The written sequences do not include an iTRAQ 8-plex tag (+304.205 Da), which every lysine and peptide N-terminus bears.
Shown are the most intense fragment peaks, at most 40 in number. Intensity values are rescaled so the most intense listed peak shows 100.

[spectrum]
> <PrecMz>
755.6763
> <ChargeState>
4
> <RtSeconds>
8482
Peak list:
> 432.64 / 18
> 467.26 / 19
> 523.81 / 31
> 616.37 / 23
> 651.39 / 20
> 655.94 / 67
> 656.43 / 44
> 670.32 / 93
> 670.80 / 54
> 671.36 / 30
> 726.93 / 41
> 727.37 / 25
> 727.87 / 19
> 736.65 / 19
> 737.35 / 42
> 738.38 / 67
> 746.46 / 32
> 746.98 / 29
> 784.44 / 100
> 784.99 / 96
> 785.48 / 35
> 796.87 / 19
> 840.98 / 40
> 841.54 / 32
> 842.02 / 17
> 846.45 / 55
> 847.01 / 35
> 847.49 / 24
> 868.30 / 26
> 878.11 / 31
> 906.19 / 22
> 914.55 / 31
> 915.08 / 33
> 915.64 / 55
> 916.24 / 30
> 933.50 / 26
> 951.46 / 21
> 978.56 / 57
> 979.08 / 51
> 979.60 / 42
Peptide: EAGGNMSIQFLGTVYKVNILTR 0.90
Precursor error: -0.8 ppm; Share of listed intensity explained: 27%; Bonds covered: 6 of 21; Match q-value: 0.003; Source protein: Propionyl-CoA carboxylase alpha chain, mitochondrial (PCCA, P05165); Residues whose order the peaks leave open: E1-S7, G12-V17, N18-R22
Identified fragments: {"616.37": "y5", "784.44": "y11²⁺", "840.98": "y12²⁺", "914.55": "y13²⁺", "978.56": "y14²⁺", "951.46": "b7", "726.93": "b11²⁺", "933.50": "b7-H2O", "796.87": "b13-H2O²⁺", "846.45": "b14-H2O²⁺ or b6-H2O"}

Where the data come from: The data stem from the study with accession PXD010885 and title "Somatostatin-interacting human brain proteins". Sample origin: Homo sapiens. Recorded for this sample: material: brain frontal lobe extract; clinical group: non-dementia postmortem; extract: streptavidin affinity capture eluate with biotinylated somatostatin peptide baits; mixed baits: SST28, SST14, SST14Δ7–10 control. Digestion enzyme: trypsin. The measurements used Orbitrap Fusion ETD as the mass spectrometer and CID for fragmentation. Fragment tolerance: 0.5 m/z.